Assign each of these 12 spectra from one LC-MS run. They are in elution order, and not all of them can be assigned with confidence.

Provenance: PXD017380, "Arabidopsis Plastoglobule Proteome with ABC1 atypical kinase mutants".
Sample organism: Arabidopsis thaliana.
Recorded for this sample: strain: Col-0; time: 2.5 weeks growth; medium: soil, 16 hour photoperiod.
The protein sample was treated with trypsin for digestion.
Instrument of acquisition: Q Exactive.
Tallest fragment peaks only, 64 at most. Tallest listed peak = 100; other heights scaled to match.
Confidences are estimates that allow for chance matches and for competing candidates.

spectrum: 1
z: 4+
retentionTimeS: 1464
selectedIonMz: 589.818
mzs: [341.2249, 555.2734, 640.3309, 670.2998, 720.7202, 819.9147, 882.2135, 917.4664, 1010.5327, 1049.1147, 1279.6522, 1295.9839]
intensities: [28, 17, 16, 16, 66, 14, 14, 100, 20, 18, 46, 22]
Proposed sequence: PVPTKPVTQEPTAPKEDEAPPK (uncertain)
Peak labels:
341.22  y3 +PPK
1010.53  y9
1279.65  y12 +PTA
640.33  y12²⁺
917.47  y17²⁺
720.72  y20³⁺ +PTK

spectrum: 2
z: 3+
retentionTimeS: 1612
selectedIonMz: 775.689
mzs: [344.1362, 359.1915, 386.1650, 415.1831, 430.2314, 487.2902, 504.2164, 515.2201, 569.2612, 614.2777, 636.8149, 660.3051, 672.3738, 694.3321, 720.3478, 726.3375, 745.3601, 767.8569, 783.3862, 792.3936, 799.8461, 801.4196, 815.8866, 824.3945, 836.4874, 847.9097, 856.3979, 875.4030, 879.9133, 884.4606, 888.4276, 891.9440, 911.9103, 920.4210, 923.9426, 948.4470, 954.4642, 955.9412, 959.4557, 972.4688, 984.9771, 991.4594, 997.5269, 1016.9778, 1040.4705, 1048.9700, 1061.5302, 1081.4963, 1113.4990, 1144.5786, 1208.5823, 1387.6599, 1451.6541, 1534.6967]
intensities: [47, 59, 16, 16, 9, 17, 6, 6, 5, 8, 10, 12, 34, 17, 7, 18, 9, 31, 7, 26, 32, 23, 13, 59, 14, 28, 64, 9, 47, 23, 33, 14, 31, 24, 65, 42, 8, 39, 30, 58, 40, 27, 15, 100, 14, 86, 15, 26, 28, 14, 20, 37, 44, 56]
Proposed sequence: VEDAAQLM[Oxidation]DQMIM[Dioxidation]EGQKPDK (uncertain); or VEDAAQLM[Oxidation]DQM[Dioxidation]IMEGQKPDK (outside chance); or VEDAAQLMDQM[Dioxidation]IM[Oxidation]EGQKPDK (outside chance)
Too few site-determining ions to place the modification firmly.
Peak labels for the leading candidate:
359.19  y3 +PDK
487.29  y4 +K
672.37  y6 +GQ
801.42  y7 +E
1208.58  y10 +MIM[Dioxidation]
1451.65  y12 +DQ
726.34  y12²⁺
799.85  y13²⁺ +M[Oxidation]
856.40  y14²⁺ +L
920.42  y15²⁺ +Q
955.94  y16²⁺ +A
991.46  y17²⁺ +A
1048.97  y18²⁺ +D
1113.50  y19²⁺ +E
415.18  b4
614.28  b6 +AQ
783.39  y7-H2O
660.31  y11-NH3²⁺
1534.70  y13-CH4SO
824.39  y14-CH4SO²⁺
888.43  y15-CH4SO²⁺
911.91  y15-NH3²⁺
923.94  y16-CH4SO²⁺
959.46  y17-CH4SO²⁺
1016.98  y18-CH4SO²⁺
1040.47  y18-NH3²⁺
1081.50  y19-CH4SO²⁺
504.22  QLM[Oxidation]D internal

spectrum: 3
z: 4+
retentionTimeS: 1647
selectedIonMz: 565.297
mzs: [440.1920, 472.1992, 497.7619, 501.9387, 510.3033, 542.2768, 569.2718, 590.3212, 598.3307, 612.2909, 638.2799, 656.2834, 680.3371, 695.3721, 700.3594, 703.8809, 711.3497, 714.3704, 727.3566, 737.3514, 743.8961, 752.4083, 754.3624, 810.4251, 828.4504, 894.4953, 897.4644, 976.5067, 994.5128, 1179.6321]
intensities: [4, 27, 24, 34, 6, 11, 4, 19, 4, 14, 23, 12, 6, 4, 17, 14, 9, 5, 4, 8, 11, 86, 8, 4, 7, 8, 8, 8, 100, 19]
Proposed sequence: PSSAEPSVPNIGKPSVVNHEGR (probable)
Peak labels:
612.29  y5
711.35  y6 +V
810.43  y7 +V
897.46  y8 +S
994.51  y9 +P
497.76  y9²⁺
1179.63  y11 +GK
590.32  y11²⁺
703.88  y13²⁺ +NI
752.41  y14²⁺ +P
501.94  y14³⁺
472.20  b5
656.28  b7 +PS
976.51  y9-H2O
695.37  y13-NH3²⁺
743.90  y14-NH3²⁺
638.28  b7-H2O
737.35  b8-H2O
510.30  PNIGK internal

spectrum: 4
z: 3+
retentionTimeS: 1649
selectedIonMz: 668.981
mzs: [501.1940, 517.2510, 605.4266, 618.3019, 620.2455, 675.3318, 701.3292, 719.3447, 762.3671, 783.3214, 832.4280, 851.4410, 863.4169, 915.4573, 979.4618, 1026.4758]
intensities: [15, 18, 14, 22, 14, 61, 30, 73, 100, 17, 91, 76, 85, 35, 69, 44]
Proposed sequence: KSD[Methyl]IC[Carbamidomethyl]TIM[Oxidation]YTSGTTGDPK (outside chance); or K[Methyl]SDIC[Carbamidomethyl]TIM[Oxidation]YTSGTTGDPK (outside chance)
Too few site-determining ions to place the modification firmly.
Peak labels for the leading candidate:
675.33  y7
762.37  y8 +S
863.42  y9 +T
1026.48  y10 +Y
618.30  b5
719.34  b6 +T
832.43  b7 +I
979.46  b8 +M[Oxidation]
701.33  b6-H2O

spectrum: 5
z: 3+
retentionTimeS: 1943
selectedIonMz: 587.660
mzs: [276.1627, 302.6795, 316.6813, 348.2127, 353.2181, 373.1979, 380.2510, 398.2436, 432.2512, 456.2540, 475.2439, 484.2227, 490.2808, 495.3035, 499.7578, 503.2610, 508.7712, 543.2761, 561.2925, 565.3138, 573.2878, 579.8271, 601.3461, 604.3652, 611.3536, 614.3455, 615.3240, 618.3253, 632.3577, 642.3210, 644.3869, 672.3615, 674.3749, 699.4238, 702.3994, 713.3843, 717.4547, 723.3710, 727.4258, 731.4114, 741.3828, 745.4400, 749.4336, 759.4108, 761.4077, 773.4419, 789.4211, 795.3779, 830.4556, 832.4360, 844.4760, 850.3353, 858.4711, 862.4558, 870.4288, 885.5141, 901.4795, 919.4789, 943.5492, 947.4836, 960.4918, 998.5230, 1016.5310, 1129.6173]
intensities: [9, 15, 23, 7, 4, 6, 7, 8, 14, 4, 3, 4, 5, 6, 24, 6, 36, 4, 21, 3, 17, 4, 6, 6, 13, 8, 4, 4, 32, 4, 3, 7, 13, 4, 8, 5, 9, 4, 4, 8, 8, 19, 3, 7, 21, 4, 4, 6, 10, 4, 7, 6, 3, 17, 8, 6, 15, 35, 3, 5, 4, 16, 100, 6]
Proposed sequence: [Formyl]-QKLPHLPGTSIEGVEK (uncertain); or QK[Formyl]LPHLPGTSIEGVEK (outside chance)
Too few site-determining ions to place the modification firmly.
Peak labels for the leading candidate:
432.25  y4
561.29  y5 +E
674.37  y6 +I
761.41  y7 +S
862.46  y8 +T
919.48  y9 +G
1016.53  y10 +P
508.77  y10²⁺
1129.62  y11 +L
565.31  y11²⁺
398.24  b3 +[Formyl]-QKL
632.36  b5 +PH
316.68  b5²⁺
745.44  b6 +L
543.28  y5-H2O
998.52  y10-H2O
614.35  b5-H2O
615.32  b5-NH3
727.43  b6-H2O

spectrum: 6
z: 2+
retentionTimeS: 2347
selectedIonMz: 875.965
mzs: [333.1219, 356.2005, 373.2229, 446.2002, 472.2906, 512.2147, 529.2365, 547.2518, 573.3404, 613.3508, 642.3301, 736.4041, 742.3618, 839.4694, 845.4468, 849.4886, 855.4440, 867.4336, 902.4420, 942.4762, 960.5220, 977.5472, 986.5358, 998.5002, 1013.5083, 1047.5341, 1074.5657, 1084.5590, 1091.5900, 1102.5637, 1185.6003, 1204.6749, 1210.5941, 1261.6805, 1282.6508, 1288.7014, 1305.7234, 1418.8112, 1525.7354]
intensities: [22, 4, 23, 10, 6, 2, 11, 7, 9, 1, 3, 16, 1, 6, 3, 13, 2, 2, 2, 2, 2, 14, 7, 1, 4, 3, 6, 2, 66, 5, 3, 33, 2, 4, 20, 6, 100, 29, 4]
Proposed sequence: NW[Dioxidation]ITINQLYTVPTR (probable)
Peak labels:
373.22  y3 +PTR
472.29  y4 +V
573.34  y5 +T
736.40  y6 +Y
849.49  y7 +L
977.55  y8 +Q
1091.59  y9 +N
1204.67  y10 +I
1305.72  y11 +T
1418.81  y12 +I
333.12  b2 +NW[Dioxidation]
547.25  b4 +IT
902.44  b7 +INQ
960.52  y8-NH3
1074.57  y9-NH3
1288.70  y11-NH3
642.33  b5-H2O
998.50  b8-NH3

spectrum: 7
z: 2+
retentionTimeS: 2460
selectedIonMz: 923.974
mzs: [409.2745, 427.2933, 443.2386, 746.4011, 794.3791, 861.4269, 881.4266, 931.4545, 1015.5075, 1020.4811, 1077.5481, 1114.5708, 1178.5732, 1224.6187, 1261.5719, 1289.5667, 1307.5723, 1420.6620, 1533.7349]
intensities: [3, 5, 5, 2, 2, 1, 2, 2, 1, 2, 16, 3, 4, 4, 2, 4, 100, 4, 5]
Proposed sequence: no reliable match

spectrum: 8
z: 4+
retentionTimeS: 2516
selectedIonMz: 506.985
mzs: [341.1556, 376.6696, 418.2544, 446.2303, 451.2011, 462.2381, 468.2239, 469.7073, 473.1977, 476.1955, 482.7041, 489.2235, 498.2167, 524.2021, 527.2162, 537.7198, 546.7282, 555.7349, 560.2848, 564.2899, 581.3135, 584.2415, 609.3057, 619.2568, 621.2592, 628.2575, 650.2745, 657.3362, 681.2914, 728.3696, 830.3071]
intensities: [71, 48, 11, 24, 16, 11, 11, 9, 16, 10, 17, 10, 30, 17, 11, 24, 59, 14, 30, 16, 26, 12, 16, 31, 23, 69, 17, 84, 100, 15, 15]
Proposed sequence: ALYFGGVYDTWAPGGGDVR with an aluminium ion in place of three protons (+23.958 Da) (unlocalised) (uncertain)
Peak labels:
527.22  y5
584.24  y6 +G
681.29  y7 +P
376.67  y8²⁺ +A
469.71  y9²⁺ +W
489.22  y18⁴⁺
609.31  b6
650.27  y12-H2O²⁺
581.31  a6

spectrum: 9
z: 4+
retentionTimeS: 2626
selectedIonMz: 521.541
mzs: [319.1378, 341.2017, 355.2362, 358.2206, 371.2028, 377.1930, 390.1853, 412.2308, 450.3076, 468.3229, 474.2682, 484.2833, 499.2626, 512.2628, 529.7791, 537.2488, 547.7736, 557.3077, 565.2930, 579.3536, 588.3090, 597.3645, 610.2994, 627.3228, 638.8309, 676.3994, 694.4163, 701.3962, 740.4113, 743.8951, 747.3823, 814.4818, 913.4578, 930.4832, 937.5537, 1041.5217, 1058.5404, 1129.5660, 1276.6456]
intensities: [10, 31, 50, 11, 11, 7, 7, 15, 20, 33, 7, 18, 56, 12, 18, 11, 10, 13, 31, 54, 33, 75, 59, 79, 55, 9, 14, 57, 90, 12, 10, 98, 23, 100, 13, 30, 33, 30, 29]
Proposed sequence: QILIEPIFAQW[Trp->Kynurenin]IQSAHGK (probable)
Peak labels:
412.23  y4
499.26  y5 +S
627.32  y6 +Q
740.41  y7 +I
930.48  y8 +W[Trp->Kynurenin]
1058.54  y9 +Q
529.78  y9²⁺
1129.57  y10 +A
565.29  y10²⁺
377.19  y10³⁺
1276.65  y11 +F
638.83  y11²⁺
743.90  y13²⁺ +PI
355.24  b3 +QIL
468.32  b4 +I
597.36  b5 +E
694.42  b6 +P
610.30  y6-NH3
913.46  y8-NH3
1041.52  y9-NH3
450.31  b4-H2O
579.35  b5-H2O
676.40  b6-H2O
937.55  b8-NH3
537.25  FAQW[Trp->Kynurenin] internal
557.31  PIFAQ internal
747.38  PIFAQW[Trp->Kynurenin] internal

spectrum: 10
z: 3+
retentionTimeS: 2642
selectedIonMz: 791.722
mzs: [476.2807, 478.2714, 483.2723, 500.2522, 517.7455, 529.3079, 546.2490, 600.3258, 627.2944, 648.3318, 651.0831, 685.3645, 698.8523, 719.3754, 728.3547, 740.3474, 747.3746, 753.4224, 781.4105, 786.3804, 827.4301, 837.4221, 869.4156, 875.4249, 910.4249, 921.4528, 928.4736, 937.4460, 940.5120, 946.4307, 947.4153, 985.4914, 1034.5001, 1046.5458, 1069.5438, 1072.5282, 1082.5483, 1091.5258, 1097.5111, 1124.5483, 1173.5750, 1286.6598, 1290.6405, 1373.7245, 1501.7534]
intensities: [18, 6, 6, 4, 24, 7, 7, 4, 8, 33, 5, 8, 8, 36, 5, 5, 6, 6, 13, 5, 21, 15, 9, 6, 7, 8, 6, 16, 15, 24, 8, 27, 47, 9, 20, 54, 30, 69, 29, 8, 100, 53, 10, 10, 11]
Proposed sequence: GTAILNTVFDSYGPW[Dioxidation]AGDISTR (uncertain)
Peak labels:
476.28  y4
648.33  y6 +GD
719.38  y7 +A
937.45  y8 +W[Dioxidation]
1034.50  y9 +P
517.75  y9²⁺
1091.53  y10 +G
1072.53  y19²⁺
753.42  b8-NH3

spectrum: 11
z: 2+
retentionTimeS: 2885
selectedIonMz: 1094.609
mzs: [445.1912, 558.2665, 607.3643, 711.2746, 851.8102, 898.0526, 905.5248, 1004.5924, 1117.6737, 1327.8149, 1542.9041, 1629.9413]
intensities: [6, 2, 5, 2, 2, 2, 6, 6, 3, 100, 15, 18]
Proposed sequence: LSDELSSQPLLVNAISFVVR at M+1 (probable)
Peak labels:
607.36  y5
905.52  y8 +NAI
1004.59  y9 +V
1117.67  y10 +L
1327.81  y12 +PL
1542.90  y14 +SQ
1629.94  y15 +S
445.19  b4

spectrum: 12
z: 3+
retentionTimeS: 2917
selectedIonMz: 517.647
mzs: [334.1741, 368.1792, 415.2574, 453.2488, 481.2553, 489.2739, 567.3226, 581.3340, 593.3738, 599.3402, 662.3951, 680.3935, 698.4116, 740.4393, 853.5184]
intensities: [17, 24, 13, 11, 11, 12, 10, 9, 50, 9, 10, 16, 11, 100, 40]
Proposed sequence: LTLSPSVIFGYLLK (probable)
Peak labels:
593.37  y5
740.44  y6 +F
853.52  y7 +I
415.26  b4
599.34  b6 +PS
698.41  b7 +V
581.33  b6-H2O
680.39  b7-H2O